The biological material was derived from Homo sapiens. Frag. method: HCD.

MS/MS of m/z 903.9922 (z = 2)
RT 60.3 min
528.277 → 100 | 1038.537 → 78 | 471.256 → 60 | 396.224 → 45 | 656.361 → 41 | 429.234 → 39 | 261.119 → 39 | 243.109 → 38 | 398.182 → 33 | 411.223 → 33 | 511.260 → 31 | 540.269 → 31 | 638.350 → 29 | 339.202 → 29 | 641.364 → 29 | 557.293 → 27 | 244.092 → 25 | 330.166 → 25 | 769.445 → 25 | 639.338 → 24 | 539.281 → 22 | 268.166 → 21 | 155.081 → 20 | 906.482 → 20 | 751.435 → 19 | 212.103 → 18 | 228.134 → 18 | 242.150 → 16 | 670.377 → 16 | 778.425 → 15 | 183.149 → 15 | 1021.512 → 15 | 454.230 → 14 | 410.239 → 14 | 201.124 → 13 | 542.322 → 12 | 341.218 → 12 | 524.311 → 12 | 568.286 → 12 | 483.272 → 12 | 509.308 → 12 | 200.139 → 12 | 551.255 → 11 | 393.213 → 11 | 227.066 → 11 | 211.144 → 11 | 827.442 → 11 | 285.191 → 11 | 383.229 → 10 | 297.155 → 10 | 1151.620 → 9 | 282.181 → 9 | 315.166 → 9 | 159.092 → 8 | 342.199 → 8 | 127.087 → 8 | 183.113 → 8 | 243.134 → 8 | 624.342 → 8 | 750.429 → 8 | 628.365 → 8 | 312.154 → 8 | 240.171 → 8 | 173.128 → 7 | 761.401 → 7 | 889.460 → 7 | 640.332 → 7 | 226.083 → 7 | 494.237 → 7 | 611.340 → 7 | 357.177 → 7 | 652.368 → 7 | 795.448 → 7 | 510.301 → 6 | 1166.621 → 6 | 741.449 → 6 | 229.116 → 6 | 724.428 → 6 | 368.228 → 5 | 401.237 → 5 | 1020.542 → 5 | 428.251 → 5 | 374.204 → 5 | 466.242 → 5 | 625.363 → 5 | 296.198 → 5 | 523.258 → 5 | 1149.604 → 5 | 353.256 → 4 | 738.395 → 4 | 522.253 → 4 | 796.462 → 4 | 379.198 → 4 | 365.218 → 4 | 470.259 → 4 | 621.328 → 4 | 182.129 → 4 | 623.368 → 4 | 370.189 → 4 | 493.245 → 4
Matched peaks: 261.119 y2 +QN, 374.204 y3 +L, 471.256 y4 +P, 528.277 y5 +G, 641.364 y6 +L, 827.442 y7 +W, 1038.537 y9 +PN, 1151.620 y10 +I, 228.134 b2 +QV, 315.166 b3 +S, 428.251 b4 +L, 557.293 b5 +E, 656.361 b6 +V, 769.445 b7 +I, 1166.621 b10 +PNW, 243.109 y2-H2O, 244.092 y2-NH3, 357.177 y3-NH3, 454.230 y4-NH3, 1021.512 y9-NH3, 297.155 b3-H2O, 410.239 b4-H2O, 411.223 b4-NH3, 539.281 b5-H2O, 540.269 b5-NH3, 638.350 b6-H2O, 639.338 b6-NH3, 751.435 b7-H2O, 1149.604 b10-NH3, 200.139 a2, 628.365 a6, 741.449 a7, 127.087 internal GP-CO, 155.081 internal GP, 173.128 internal SL-CO, 183.113 internal SL-H2O, 183.149 internal IP-CO, 201.124 internal SL, 211.144 internal IP, 212.103 internal PN, 229.116 internal EV, 242.150 internal LQ, 243.134 internal LE, 268.166 internal LGP, 312.154 internal SLE-H2O, 330.166 internal SLE, 339.202 internal PLQ, 342.199 internal LEV, 396.224 internal GPLQ, 398.182 internal PNW, 429.234 internal VSLE, 568.286 internal PNWLG, 159.092 immonium W
Hits:
  QVSLEVIPNWLGPLQN 0.99
Chemical formula: C83H131N21O24; Theoretical neutral mass: 1805.9676 Da; Intensity explained: 75%; Bonds covered: 12 of 15; Precursor neutral mass: 1805.970 Da; Stretches of unproven order: Q1-V2, P8-N9, Q15-N16